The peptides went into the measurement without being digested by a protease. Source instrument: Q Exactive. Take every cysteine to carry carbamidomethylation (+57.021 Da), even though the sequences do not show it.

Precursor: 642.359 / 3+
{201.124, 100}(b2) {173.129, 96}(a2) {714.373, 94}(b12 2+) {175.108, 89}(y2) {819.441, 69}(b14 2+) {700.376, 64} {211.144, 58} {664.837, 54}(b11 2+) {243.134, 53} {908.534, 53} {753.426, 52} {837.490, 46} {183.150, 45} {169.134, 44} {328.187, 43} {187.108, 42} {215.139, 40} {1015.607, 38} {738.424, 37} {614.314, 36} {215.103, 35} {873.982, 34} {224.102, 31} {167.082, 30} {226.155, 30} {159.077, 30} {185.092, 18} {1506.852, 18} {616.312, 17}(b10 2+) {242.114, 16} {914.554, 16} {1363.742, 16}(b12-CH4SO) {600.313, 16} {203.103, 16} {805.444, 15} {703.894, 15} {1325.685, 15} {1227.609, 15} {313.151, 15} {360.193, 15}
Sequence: TVLEM[+15.9949]YKVHNPVPLIVG - fairly confident
Observed mass: 1924.055 Da